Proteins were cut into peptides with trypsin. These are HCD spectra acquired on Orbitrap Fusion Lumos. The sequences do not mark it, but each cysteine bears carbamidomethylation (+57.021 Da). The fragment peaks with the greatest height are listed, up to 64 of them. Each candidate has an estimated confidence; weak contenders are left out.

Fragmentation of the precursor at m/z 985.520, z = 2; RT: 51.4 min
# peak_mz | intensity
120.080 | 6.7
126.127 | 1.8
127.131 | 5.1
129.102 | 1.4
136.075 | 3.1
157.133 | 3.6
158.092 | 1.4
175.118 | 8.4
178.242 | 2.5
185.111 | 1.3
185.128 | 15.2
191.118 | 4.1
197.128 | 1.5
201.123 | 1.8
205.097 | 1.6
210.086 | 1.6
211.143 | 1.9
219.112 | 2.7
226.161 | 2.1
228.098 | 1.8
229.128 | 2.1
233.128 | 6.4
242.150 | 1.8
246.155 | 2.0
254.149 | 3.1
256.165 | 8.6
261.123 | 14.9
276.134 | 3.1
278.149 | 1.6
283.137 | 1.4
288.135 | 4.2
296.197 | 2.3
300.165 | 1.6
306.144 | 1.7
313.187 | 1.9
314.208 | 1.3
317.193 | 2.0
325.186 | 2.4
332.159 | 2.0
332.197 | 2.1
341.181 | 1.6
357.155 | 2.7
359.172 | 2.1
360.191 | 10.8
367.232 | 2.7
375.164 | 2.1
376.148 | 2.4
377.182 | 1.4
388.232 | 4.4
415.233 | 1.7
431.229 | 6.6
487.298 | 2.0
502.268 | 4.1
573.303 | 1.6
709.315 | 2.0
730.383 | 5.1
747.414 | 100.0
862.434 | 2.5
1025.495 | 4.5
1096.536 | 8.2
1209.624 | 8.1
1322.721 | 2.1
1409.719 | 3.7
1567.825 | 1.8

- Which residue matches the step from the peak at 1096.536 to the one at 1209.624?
  The residue mass of leucine or isoleucine (L/I) is 113.084, which matches the gap of 113.088.

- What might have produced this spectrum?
  LAAFGTSIIAYDPYVAAAR
Certainty: 99%

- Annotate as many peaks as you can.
  - 120.08: imm. F
- 136.08: imm. Y
- 157.13: a(2)
- 158.09: y(1)-NH3
- 175.12: y(1)
- 185.13: b(2)
- 191.12: int(AF-CO)
- 201.12: int(SI)
- 205.10: int(FG)
- 219.11: int(AF)
- 229.13: y(2)-NH3
- 233.13: int(PY-CO)
- 242.15: int(VAA)
- 246.16: y(2)
- 256.17: b(3)
- 261.12: int(PY)
- 276.13: int(AFG)
- 288.14: int(FGT-H2O)
- 296.20: int(SII-H2O)
- 300.17: y(3)-NH3
- 306.14: int(FGT)
- 313.19: int(VAAA)
- 314.21: int(SII)
- 317.19: y(3)
- 360.19: int(PYV)
- 376.15: int(YDP)
- 377.18: int(AFGT)
- 388.23: y(4)
- 431.23: int(PYVA)
- 487.30: y(5)
- 502.27: int(PYVAA)
- 573.30: int(PYVAAA)
- 730.38: y(7)-NH3
- 747.41: y(7)
- 862.43: y(8)
- 1025.50: y(9)
- 1096.54: y(10)
- 1209.62: y(11)
- 1322.72: y(12)
- 1409.72: y(13)
- 1567.83: y(15)

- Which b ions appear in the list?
  b2 and b3.

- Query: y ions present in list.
  y1, y2, y3, y4, y5, y7, y8, y9, y10, y11, y12, y13 and y15.

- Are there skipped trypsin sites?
  No missed sites.

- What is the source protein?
  D-3-phosphoglycerate dehydrogenase (KCV87_25830, A0AA45L3R7), residues 163 to 181.